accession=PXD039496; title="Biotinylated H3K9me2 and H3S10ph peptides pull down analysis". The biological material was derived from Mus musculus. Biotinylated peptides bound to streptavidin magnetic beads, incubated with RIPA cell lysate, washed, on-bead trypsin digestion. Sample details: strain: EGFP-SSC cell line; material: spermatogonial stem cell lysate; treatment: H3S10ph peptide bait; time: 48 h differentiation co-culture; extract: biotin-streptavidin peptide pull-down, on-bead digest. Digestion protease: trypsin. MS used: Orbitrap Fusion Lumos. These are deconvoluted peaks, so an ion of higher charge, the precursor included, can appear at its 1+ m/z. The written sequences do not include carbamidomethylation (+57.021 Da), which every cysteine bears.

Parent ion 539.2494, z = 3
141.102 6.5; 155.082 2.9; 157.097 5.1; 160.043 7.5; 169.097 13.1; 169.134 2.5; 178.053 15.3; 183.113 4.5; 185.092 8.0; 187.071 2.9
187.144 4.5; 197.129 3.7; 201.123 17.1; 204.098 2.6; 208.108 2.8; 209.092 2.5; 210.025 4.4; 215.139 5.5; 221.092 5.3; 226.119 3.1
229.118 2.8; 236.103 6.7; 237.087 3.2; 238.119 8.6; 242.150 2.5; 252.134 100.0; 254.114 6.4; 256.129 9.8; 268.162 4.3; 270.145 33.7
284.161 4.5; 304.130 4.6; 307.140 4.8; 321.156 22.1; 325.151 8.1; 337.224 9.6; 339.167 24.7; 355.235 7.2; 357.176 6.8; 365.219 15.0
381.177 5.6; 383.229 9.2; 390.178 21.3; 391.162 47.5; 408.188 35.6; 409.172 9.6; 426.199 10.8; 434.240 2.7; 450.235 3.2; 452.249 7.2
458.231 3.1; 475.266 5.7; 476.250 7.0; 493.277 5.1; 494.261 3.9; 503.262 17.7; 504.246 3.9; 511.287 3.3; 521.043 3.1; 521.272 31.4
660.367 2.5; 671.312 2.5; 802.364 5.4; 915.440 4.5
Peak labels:
y7 802.364
y8^2 458.231
b2 229.118
b8 915.440
a2 201.123
First choice: DLEDDIITSHSHPH
How sure: low
Observed mass: 1614.726 Da